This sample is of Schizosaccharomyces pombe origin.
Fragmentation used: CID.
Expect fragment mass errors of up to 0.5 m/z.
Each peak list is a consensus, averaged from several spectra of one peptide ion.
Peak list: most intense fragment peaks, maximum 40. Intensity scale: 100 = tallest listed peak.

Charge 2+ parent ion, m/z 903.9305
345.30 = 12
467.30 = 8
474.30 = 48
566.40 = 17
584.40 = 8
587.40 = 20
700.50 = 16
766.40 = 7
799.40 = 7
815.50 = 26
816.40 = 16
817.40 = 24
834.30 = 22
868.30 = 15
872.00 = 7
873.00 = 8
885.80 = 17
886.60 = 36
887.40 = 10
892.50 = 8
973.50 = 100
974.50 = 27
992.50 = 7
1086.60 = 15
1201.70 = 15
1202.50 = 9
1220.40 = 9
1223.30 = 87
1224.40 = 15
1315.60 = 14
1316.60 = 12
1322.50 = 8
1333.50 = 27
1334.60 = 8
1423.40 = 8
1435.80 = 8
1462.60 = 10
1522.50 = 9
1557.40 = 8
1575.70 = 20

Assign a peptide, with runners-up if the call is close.
GAENSM(ox)DISADLIELGR (confidence 0.99)

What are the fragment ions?
345.30	y3
474.30	y4
587.40	y5
700.50	y6
766.40	y14-H2O 2+
815.50	y7
816.40	y7 isotope
817.40	b8-NH3
834.30	b8
886.60	y8
887.40	y8 isotope
973.50	y9
974.50	y9 isotope
992.50	b10
1086.60	y10
1201.70	y11
1220.40	b12
1315.60	b13-H2O
1333.50	b13
1334.60	b13 isotope
1435.80	y13
1462.60	b14
1575.70	b15

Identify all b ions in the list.
b8, b10, b12, b13, b14 and b15.

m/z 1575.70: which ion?
The peak at m/z 1575.70 comes from b15, that is, the first 15 residues (GAENSMDISADLIEL), charge 1+.

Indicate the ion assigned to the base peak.
Identity of m/z 973.50: y9 - the last 9 residues (SADLIELGR), charge 1+.